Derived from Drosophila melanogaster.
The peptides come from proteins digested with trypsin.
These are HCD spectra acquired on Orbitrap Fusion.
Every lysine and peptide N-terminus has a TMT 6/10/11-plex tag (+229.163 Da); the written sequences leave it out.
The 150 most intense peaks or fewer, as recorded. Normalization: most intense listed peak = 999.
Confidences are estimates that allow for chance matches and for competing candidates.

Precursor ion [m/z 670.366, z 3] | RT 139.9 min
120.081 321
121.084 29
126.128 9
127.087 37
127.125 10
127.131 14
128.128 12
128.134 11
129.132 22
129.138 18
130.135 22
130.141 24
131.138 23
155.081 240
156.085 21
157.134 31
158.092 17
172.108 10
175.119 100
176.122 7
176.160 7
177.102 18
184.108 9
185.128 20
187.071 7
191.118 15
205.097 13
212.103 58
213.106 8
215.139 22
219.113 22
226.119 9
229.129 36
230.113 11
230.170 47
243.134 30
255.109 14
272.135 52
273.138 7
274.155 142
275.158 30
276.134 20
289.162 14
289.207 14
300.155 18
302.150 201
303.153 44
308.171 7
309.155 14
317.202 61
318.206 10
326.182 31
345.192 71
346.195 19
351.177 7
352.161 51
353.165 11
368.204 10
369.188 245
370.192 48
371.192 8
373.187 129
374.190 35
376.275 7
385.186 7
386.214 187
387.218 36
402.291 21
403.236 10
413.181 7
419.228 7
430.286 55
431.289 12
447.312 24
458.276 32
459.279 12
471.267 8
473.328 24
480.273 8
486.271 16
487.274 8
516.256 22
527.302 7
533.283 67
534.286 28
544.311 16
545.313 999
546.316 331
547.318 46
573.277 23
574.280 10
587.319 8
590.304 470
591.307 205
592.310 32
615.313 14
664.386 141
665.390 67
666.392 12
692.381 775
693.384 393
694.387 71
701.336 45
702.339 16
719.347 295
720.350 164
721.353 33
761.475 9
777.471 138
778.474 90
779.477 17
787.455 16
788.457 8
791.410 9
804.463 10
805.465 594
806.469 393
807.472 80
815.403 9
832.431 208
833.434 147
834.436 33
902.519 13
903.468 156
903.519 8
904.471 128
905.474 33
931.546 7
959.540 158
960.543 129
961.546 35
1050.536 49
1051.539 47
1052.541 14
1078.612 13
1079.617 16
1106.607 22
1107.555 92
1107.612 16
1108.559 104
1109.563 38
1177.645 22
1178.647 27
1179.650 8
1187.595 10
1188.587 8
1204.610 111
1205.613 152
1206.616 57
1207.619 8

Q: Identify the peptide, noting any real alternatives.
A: SLDFLPGFALEGFPNR
Confidence: 90%
Other contenders: none found

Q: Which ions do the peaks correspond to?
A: 120.081 imm F; 121.084 imm F M+1; 126.128 reporter ion; 127.087 int(PG-CO); 127.125 reporter ion; 127.131 reporter ion; 128.128 reporter ion; 128.134 reporter ion; 129.132 reporter ion; 129.138 reporter ion; 130.135 reporter ion; 130.141 reporter ion; 131.138 reporter ion; 155.081 int(PG); 156.085 int(PG) M+1; 157.134 int(AL-CO); 158.092 y1-NH3; 175.119 y1; 176.122 y1 M+1; 177.102 int(GF-CO); 184.108 int(PN-CO); 185.128 int(AL); 187.071 int(EG); 191.118 int(FA-CO); 205.097 int(GF); 212.103 int(PN); 213.106 int(PN) M+1; 215.139 int(LE-CO); 219.113 int(FA); 230.170 cleaved tag; 243.134 int(LE); 272.135 y2-NH3; 273.138 y2-NH3 M+1; 276.134 int(GFA); 289.162 y2; 289.207 a1; 300.155 int(LEG); 302.150 int(PGF); 303.153 int(PGF) M+1; 317.202 b1; 318.206 b1 M+1; 368.204 y3-H2O; 369.188 y3-NH3; 370.192 y3-NH3 M+1; 371.192 int(ALEG); 373.187 int(PGFA); 374.190 int(PGFA) M+1; 386.214 y3; 387.218 y3 M+1; 402.291 a2; 430.286 b2; 431.289 b2 M+1; 486.271 int(PGFAL); 487.274 int(PGFAL) M+1; 516.256 y4-NH3; 527.302 b3-H2O; 533.283 y4; 534.286 y4 M+1; 545.313 b3; 546.316 b3 M+1; 547.318 b3 M+2; 573.277 y5-NH3; 574.280 y5-NH3 M+1; 590.304 y5; 591.307 y5 M+1; 592.310 y5 M+2; 615.313 int(PGFALE); 664.386 a4; 665.390 a4 M+1; 666.392 a4 M+2; 692.381 b4; 693.384 b4 M+1; 694.387 b4 M+2; 701.336 y6-H2O; 702.339 y6-H2O M+1; 719.347 y6; 720.350 y6 M+1; 721.353 y6 M+2; 777.471 a5; 778.474 a5 M+1; 779.477 a5 M+2; 787.455 b5-H2O; 788.457 b5-H2O M+1; 805.465 b5; 806.469 b5 M+1; 807.472 b5 M+2; 815.403 y7-NH3; 832.431 y7; 833.434 y7 M+1; 834.436 y7 M+2; 902.519 b6; 903.468 y8; 903.519 b6 M+1; 904.471 y8 M+1; 905.474 y8 M+2; 931.546 a7; 959.540 b7; 960.543 b7 M+1; 961.546 b7 M+2; 1050.536 y9; 1051.539 y9 M+1; 1052.541 y9 M+2; 1078.612 a8; 1079.617 a8 M+1; 1106.607 b8; 1107.555 y10; 1107.612 b8 M+1; 1108.559 y10 M+1; 1109.563 y10 M+2; 1177.645 b9; 1178.647 b9 M+1; 1179.650 b9 M+2; 1204.610 y11; 1205.613 y11 M+1; 1206.616 y11 M+2; 1207.619 y11 M+3

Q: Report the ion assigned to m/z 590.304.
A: At m/z 590.304 the ion is y5, which denotes the last 5 residues (GFPNR), charge 1+.

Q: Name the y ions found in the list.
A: y1, y2, y3, y4, y5, y6, y7, y8, y9, y10 and y11.